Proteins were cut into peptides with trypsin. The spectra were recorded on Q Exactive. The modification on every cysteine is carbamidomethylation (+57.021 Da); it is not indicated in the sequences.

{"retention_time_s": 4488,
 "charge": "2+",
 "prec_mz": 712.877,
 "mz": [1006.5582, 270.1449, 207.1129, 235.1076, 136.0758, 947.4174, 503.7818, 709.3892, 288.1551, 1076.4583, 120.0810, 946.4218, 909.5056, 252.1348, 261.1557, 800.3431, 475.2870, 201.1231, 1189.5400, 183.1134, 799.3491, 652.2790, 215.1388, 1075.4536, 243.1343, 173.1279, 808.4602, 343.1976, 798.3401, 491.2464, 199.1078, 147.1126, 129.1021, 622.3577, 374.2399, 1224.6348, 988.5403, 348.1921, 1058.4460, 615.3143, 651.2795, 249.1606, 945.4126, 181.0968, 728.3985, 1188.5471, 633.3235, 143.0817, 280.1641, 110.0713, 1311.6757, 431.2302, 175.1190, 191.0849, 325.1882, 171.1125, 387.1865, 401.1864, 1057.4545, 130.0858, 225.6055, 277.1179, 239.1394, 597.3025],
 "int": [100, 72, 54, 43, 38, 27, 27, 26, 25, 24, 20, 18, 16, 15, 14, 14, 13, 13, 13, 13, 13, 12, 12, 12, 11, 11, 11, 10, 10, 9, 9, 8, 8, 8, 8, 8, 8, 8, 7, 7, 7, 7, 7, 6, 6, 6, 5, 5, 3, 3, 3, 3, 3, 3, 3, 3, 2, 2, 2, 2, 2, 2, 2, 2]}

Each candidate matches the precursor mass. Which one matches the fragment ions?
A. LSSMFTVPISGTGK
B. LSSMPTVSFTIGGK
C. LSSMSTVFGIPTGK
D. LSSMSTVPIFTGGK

(B)
b and y ions matched to peaks: 7 for A, 14 for B, 7 for C and 9 for D.

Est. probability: 99%
Matched peaks: immonium F (120.0810), y1-H2O (129.1021), y1-NH3 (130.0858), y1 (147.1126), IG internal (171.1125), a2 (173.1279), PT-H2O internal (181.0968), b2-H2O (183.1134), PT internal (199.1078), b2 (201.1231), TI internal (215.1388), y3 (261.1557), b3-H2O (270.1449), b3 (288.1551), y4 (374.2399), b4-H2O (401.1864), y5 (475.2870), y10++ (503.7818), y6 (622.3577), PTVSFT internal (633.3235), y7 (709.3892), y8 (808.4602), y9 (909.5056), y10-H2O (988.5403), y10 (1006.5582), y12 (1224.6348), y13 (1311.6757)
Further peaks fit a co-eluting peptide: AYLEFFCSQEK, charge 2, m/z 711.32; its peaks: b2 (235.1076), b3 (348.1921), y4 (491.2464), y5 (651.2795), y6 (798.3401), y7 (945.4126)